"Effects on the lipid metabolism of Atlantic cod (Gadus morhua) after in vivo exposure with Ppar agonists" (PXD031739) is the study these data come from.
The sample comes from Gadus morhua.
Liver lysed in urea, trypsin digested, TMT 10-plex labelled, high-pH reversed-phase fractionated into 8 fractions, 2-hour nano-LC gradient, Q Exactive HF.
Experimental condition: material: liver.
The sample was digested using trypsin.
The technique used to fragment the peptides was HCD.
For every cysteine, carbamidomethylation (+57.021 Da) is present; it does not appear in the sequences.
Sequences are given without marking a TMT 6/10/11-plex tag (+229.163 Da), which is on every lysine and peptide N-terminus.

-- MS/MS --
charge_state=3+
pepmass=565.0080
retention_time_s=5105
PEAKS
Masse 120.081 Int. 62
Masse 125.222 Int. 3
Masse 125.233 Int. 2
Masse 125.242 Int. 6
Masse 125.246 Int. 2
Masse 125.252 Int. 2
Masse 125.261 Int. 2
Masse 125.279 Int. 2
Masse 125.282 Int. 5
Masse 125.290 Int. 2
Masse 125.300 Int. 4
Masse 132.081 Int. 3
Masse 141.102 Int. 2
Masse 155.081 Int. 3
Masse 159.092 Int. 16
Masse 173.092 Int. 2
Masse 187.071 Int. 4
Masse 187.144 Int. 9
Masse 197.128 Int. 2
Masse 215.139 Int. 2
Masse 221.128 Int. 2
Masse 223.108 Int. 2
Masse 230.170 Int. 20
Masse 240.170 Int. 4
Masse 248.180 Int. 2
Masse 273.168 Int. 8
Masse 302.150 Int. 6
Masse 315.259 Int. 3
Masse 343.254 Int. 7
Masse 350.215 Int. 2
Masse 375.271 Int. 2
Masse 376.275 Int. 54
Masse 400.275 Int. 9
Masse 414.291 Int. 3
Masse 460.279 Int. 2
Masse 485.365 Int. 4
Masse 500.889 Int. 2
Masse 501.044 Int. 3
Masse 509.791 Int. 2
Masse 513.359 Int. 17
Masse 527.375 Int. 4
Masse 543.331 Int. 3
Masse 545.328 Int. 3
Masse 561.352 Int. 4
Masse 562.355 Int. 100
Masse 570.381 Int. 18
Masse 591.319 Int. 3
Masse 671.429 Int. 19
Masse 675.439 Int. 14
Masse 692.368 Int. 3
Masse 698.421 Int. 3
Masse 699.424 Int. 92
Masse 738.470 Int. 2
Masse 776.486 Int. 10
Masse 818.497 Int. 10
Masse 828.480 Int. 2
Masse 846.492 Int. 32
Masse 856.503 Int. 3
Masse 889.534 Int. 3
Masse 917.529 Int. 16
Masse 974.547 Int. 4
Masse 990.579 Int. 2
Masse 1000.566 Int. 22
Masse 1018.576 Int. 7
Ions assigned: {"y1": 376.28, "y2": 562.36, "y3": 675.44, "y4": 776.49, "b1": 343.25, "b2": 400.28, "b3": 513.36, "b4": 570.38, "b5": 699.42, "b6": 846.49, "b7": 917.53, "b8": 1018.58, "y2-NH3": 545.33, "y2-NH3^2": 273.17, "b6-H2O": 828.48, "b8-H2O": 1000.57, "a1": 315.26, "a3": 485.37, "a5": 671.43, "a6": 818.50, "a7": 889.53, "a8": 990.58, "int(AT-H2O)": 155.08, "int(AT)": 173.09, "int(GE)": 187.07, "int(TL-CO)": 187.14, "int(TL-H2O)": 197.13, "int(TL)": 215.14, "imm F": 120.08, "imm W": 159.09, "tag ion": 230.17}
Best candidate: LGLGEFATLWK
ID confidence: almost certain, 99%
Modifications: only the fixed ones
Molecular formula: C76[13C]8H131N15[15N]2O19
Mass error: +0.3 ppm
Intensity explained: 86%
Cleavages seen: 10 of 10
Protein: Calpain 2, (m/II) large subunit b (LOC115539935, A0A8C4YWU2)
Location: 589-599
Precursor neutral mass: 1692.002 Da
Order not shown by the fragments: none